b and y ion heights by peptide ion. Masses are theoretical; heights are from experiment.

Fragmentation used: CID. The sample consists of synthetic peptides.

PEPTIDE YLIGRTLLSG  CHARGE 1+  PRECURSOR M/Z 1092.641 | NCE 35
389.239 15 y4+
390.239 155 b3+
447.260 99 b4+
490.287 24 y5+
603.361 999 b5+
646.388 173 y6+
703.410 343 y7+
704.409 318 b6+
816.494 364 y8+
817.493 343 b7+
929.578 174 y9+
930.577 640 b8+
1017.609 826 b9+

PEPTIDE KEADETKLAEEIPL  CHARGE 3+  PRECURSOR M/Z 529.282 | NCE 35
165.095 1 b3++
229.155 304 y2+
258.145 1 b2+
287.129 1 b5++
329.182 2 b3+
337.653 1 b6++
342.239 10 y3+
401.701 2 b7++
444.209 8 b4+
458.243 2 b8++
471.281 10 y4+
493.761 16 b9++
507.298 5 y9++
558.283 13 b10++
573.251 7 b5+
600.324 6 y5+
622.804 39 b11++
671.361 11 y6+
674.299 11 b6+
679.346 999 b12++
727.872 21 b13++
784.445 1 y7+
802.394 2 b7+
912.540 1 y8+
915.478 2 b8+
986.515 1 b9+
1013.588 1 y9+

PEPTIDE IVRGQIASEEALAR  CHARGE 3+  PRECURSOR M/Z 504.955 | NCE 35
175.119 86 y1+
180.124 1 y3++
185.134 29 b3++
213.160 25 b2+
215.642 4 y4++
246.156 406 y2+
277.674 27 b5++
280.164 18 y5++
334.216 162 b6++
344.685 77 y6++
359.240 586 y3+
369.735 543 b7++
388.201 521 y7++
413.251 192 b8++
423.719 198 y8++
426.282 21 b4+
430.277 947 y4+
477.772 412 b9++
480.261 46 y9++
542.293 685 b10++
544.291 9 y10++
554.341 245 b5+
559.320 984 y5+
572.801 8 y11++
577.812 599 b11++
634.354 650 b12++
650.852 135 y12++
667.425 303 b6+
669.872 253 b13++
688.362 344 y6+
700.386 35 y13++
738.462 436 b7+
775.394 999 y7+
825.494 114 b8+
846.432 130 y8+
954.537 54 b9+
959.516 6 y9+
1083.579 1 b10+
1154.616 13 b11+